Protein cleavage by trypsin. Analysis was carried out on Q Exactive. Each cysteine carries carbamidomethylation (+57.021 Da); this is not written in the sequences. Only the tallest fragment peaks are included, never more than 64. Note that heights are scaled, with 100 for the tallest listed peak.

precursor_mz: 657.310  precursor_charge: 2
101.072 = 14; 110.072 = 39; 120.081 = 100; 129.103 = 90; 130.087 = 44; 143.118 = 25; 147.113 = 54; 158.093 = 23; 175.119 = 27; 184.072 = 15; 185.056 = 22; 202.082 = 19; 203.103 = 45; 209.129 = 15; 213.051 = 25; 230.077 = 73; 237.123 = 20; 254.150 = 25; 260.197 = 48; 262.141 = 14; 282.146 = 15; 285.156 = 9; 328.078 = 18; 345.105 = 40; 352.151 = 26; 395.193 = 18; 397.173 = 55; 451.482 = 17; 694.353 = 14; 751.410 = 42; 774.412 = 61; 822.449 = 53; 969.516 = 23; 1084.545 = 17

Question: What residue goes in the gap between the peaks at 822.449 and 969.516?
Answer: The separation is 147.067, consistent with phenylalanine (F) at residue mass 147.068.

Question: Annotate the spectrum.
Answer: 147.113 (y1 +K), 262.141 (y2 +D), 751.410 (y6), 822.449 (y7 +A), 969.516 (y8 +F), 1084.545 (y9 +D), 230.077 (b2 +ND), 345.105 (b3 +D), 129.103 (y1-H2O), 130.087 (y1-NH3), 213.051 (b2-NH3), 328.078 (b3-NH3), 202.082 (a2), 120.081 (F immonium)

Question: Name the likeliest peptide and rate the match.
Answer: NDDFASFRVDK (99%)

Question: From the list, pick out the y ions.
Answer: y1, y2, y6, y7, y8 and y9.

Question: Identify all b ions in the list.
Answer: b2 and b3.

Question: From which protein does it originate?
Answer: Histidine-rich glycoprotein (hrg, A0A915VF08), residues 172 to 182.

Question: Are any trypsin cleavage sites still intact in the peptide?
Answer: The count is 1, after R8.